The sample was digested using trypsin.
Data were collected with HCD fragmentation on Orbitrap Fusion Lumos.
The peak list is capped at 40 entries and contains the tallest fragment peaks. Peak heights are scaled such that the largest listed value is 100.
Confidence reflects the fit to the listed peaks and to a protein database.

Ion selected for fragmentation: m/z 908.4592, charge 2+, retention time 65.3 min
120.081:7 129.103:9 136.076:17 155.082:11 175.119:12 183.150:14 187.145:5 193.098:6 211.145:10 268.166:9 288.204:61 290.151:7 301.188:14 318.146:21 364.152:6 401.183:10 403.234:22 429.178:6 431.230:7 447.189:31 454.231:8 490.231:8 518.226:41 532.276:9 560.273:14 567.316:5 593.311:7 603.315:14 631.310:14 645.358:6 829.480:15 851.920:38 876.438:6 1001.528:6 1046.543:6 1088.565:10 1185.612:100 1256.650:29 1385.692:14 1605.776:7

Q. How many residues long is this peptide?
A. The peptide has 17 residues.

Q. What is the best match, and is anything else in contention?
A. {"IPGYEAPSGDALLEDIR": 0.99}

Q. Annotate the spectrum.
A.
- imm. Y, 136.076
- internal-PG, 155.082
- y1, 175.119
- a2, 183.150
- b2, 211.145
- b3, 268.166
- y2, 288.204
- internal-PGY, 318.146
- internal-YEA, 364.152
- y3, 403.234
- b4, 431.230
- internal-PGYE, 447.189
- internal-PGYEA, 518.226
- y4, 532.276
- b5, 560.273
- y11^2, 593.311
- a6, 603.315
- b6, 631.310
- y5, 645.358
- y7, 829.480
- y16^2, 851.920
- y9, 1001.528
- y10, 1088.565
- y11, 1185.612
- y12, 1256.650
- y13, 1385.692
- y15, 1605.776

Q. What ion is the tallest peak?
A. The peak at m/z 1185.612 is y11: the last 11 residues (PSGDALLEDIR), charge 1+.

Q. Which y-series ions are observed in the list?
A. y1, y2, y3, y4, y5, y7, y9, y10, y11, y12, y13, y15 and y16.

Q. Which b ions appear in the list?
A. b2, b3, b4, b5 and b6.